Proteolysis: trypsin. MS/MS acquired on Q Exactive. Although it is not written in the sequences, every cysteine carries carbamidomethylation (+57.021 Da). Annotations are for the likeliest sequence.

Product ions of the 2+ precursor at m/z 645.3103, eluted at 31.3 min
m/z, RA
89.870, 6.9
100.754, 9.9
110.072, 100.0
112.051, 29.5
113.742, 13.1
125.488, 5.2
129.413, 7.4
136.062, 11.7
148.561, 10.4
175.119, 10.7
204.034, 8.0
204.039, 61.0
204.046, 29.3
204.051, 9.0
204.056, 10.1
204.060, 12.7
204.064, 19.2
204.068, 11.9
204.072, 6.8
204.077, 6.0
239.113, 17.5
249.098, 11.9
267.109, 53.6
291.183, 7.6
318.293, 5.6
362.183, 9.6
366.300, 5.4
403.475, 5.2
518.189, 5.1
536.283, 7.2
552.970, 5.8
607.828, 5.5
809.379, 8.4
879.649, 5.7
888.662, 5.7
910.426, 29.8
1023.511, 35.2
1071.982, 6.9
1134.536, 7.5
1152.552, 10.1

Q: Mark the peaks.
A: 110.072 [Imm-H], 175.119 [y1], 239.113 [a2], 249.098 [b2-H2O], 267.109 [b2], 362.183 [b3-H2O], 536.283 [y4], 809.379 [y7], 910.426 [y8], 1023.511 [y9], 1134.536 [y10-H2O], 1152.552 [y10]

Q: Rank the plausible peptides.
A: HELTGSEYPTR
Match confidence: 99%